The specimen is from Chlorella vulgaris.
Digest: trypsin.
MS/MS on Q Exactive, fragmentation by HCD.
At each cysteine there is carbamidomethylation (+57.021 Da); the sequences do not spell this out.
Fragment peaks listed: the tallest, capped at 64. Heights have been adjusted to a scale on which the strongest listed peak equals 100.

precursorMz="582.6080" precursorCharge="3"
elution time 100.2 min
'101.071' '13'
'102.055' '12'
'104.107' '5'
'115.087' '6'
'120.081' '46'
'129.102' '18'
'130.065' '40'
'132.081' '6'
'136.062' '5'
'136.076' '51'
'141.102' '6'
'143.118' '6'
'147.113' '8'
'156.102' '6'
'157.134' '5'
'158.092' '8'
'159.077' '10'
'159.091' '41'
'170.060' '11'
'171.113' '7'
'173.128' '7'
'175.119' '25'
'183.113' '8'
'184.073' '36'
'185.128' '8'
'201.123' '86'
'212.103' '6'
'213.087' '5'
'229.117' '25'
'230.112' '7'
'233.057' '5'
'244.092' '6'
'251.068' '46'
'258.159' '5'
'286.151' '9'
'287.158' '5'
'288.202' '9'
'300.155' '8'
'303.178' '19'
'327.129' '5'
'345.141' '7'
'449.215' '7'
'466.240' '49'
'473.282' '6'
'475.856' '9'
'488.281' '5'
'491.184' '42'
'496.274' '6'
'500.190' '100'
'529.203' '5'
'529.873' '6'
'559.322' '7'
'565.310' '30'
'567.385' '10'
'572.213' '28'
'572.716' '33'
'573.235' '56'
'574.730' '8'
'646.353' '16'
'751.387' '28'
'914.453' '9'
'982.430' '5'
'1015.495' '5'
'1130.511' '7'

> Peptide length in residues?
Length: 15 residues.

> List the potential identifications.
DIASTQDTYWVYGAR (prob. 0.99)

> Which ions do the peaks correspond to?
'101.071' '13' immonium Q
'102.055' '12' unassigned
'104.107' '5' unassigned
'115.087' '6' unassigned
'120.081' '46' unassigned
'129.102' '18' unassigned
'130.065' '40' unassigned
'132.081' '6' unassigned
'136.062' '5' unassigned
'136.076' '51' immonium Y
'141.102' '6' unassigned
'143.118' '6' unassigned
'147.113' '8' unassigned
'156.102' '6' unassigned
'157.134' '5' unassigned
'158.092' '8' y1-NH3
'159.077' '10' unassigned
'159.091' '41' immonium W
'170.060' '11' unassigned
'171.113' '7' unassigned
'173.128' '7' unassigned
'175.119' '25' y1
'183.113' '8' unassigned
'184.073' '36' unassigned
'185.128' '8' unassigned
'201.123' '86' a2
'212.103' '6' unassigned
'213.087' '5' unassigned
'229.117' '25' b2
'230.112' '7' unassigned
'233.057' '5' unassigned
'244.092' '6' unassigned
'251.068' '46' unassigned
'258.159' '5' unassigned
'286.151' '9' y3-NH3
'287.158' '5' unassigned
'288.202' '9' unassigned
'300.155' '8' b3
'303.178' '19' y3
'327.129' '5' internal TQD-H2O
'345.141' '7' internal TQD
'449.215' '7' y4-NH3
'466.240' '49' y4
'473.282' '6' unassigned
'475.856' '9' unassigned
'488.281' '5' unassigned
'491.184' '42' unassigned
'496.274' '6' unassigned
'500.190' '100' unassigned
'529.203' '5' unassigned
'529.873' '6' unassigned
'559.322' '7' unassigned
'565.310' '30' y5
'567.385' '10' unassigned
'572.213' '28' unassigned
'572.716' '33' unassigned
'573.235' '56' unassigned
'574.730' '8' unassigned
'646.353' '16' unassigned
'751.387' '28' y6
'914.453' '9' y7
'982.430' '5' unassigned
'1015.495' '5' y8
'1130.511' '7' y9

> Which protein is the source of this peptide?
Uncharacterized protein (D9Q98_005660, A0A9D4TMD6), residues 260 to 274.

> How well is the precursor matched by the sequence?
The mass error is -2.0 ppm, as the calculated m/z is 582.6092.

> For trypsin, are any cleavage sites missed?
No, none.

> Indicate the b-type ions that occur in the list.
b2 and b3.